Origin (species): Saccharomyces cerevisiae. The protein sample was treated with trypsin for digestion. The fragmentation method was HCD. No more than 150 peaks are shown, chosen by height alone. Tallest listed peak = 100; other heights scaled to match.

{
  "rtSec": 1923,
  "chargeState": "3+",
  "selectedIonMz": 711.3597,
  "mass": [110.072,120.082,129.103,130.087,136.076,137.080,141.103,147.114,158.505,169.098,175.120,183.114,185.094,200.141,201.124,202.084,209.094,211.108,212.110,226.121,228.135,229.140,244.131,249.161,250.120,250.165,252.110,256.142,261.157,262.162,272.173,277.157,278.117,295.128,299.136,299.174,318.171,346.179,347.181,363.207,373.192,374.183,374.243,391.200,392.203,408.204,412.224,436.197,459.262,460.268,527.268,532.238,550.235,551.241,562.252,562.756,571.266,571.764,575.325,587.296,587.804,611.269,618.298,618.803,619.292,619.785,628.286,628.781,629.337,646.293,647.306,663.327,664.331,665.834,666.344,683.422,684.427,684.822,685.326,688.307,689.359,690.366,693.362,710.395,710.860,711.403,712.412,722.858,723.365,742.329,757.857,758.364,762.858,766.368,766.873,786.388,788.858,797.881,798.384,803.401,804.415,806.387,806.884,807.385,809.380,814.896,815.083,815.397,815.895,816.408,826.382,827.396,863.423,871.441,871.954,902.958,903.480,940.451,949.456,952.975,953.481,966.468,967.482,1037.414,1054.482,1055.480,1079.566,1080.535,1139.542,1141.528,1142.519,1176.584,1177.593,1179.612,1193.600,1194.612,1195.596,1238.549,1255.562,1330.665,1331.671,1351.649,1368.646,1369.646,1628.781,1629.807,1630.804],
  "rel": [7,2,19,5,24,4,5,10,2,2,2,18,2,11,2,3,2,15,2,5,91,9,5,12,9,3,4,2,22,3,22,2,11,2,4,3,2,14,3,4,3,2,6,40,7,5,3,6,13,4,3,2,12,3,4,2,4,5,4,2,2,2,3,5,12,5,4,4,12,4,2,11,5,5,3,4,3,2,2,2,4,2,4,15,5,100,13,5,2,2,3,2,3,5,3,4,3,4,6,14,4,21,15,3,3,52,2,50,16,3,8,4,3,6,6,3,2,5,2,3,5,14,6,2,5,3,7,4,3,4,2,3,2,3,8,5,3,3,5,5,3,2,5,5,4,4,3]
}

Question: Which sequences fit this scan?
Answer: LNYIPSNHNLYNNSNINK [99%]

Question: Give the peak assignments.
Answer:
110.072: H immonium
129.103: y1-H2O
130.087: y1-NH3
136.076: Y immonium
137.080: Y immonium M+1
147.114: y1
185.094: internal PS
200.141: a2
202.084: internal SN
211.108: b2-NH3
212.110: b2-NH3 M+1
228.135: b2
229.140: b2 M+1
244.131: y2-NH3
249.161: internal YI-CO
250.120: internal NY-CO
250.165: internal YI-CO M+1
252.110: internal NH
261.157: y2
262.162: y2 M+1
277.157: internal YI
278.117: internal NY
299.136: internal PSN
363.207: a3
373.192: b3-H2O
374.243: y3
391.200: b3
392.203: b3 M+1
412.224: internal IPSN
436.197: internal PSNH
527.268: b9 2+
575.325: y5
663.327: internal PSNHNL
664.331: internal PSNHNL M+1
665.834: y11 2+
689.359: y6
690.366: y6 M+1
722.858: y12 2+
723.365: y12 2+ M+1
757.857: y13-NH3 2+
758.364: y13-NH3 2+ M+1
766.368: y13 2+
766.873: y13 2+ M+1
786.388: y7-NH3
803.401: y7
806.387: y14-NH3 2+
806.884: y14-NH3 2+ M+1
807.385: y14-NH3 2+ M+2
814.896: y14 2+
815.397: y14 2+ M+1
815.895: y14 2+ M+2
871.441: y15 2+
949.456: y8-NH3
952.975: y16 2+
953.481: y16 2+ M+1
966.468: y8
1079.566: y9
1176.584: y10-NH3
1177.593: y10-NH3 M+1
1193.600: y10
1194.612: y10 M+1
1330.665: y11
1331.671: y11 M+1
1628.781: y14

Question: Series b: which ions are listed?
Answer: b2, b3 and b9.

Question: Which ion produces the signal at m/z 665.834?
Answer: The ion at m/z 665.834 is y11 2+, corresponding to the last 11 residues (HNLYNNSNINK), charge 2+.

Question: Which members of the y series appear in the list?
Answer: y1, y2, y3, y5, y6, y7, y8, y9, y10, y11, y12, y13, y14, y15 and y16.